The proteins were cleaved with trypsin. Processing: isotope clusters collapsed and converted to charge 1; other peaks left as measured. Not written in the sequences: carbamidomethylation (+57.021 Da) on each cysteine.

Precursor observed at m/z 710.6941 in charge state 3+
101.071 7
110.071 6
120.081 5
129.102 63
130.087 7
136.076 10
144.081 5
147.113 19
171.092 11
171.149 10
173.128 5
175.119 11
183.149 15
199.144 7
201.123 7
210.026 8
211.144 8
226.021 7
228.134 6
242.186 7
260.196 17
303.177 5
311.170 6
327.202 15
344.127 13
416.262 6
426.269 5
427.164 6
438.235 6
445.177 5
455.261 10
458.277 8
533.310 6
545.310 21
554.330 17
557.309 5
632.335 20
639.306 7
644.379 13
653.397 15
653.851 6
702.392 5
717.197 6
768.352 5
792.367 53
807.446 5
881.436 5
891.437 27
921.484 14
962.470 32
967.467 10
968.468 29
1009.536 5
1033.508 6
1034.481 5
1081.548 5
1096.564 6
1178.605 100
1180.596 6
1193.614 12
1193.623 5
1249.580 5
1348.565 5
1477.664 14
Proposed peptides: {"VVQAGVVPMDTAAVCSEIQR": "firm"}
Modifications: only the fixed ones
Chemical formula: C89H152N26O30S2
Backbone bonds with an ion: 14 of 19
Measured neutral mass: 2129.060 Da
Explained peaks:
mz,ion
101.071,imm. Q
171.149,a2
175.119,y1
199.144,b2
228.134,AGV internal
303.177,y2
327.202,b3
344.127,PMD internal
416.262,y3
438.235,b5-NH3
445.177,PMDT internal
455.261,b5
554.330,b6
632.335,y5
653.397,b7
792.367,y6
891.437,y7
962.470,y8
1033.508,y9
1249.580,y11
1477.664,y13